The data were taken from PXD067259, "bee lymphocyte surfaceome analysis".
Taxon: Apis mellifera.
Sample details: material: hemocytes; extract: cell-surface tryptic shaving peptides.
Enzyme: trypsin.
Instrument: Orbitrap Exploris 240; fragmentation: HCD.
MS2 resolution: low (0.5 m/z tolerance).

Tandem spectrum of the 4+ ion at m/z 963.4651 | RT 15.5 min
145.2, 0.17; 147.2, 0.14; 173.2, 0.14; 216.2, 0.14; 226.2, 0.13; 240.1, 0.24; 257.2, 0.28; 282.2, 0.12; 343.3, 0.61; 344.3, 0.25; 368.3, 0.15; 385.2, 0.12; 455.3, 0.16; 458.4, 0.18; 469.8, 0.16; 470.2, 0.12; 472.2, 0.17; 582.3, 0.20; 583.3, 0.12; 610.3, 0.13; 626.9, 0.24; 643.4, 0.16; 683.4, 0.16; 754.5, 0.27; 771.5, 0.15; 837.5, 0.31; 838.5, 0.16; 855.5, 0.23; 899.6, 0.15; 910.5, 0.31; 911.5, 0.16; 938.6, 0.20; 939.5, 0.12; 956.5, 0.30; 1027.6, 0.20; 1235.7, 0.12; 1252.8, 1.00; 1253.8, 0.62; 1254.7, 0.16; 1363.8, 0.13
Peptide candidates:
- TAPPTTNATATTPTTTSQQQSQQQQPQQQQNADPVK (very likely)
Elemental formula: C157H256N50O63 | Bond coverage: 11 of 35 | Protein: Zinc finger RNA-binding protein isoform X1 (552046, A0A7M7GMW9) | Position in protein: 616-651 | Precursor neutral mass: 3849.831 Da
Fragment matches: a2 (145.2), y1 (147.2), b2 (173.2), y3 (343.3), y4 (458.4), y11 2+ (626.9), y6 (643.4), b7 (683.4), b8 (754.5), y7 (771.5), b9-H2O (837.5), b9 (855.5), y8 (899.6), y9 or b11 (1027.6), y11-NH3 (1235.7), y11 (1252.8), y11 iso1 (1253.8), y12-NH3 (1363.8)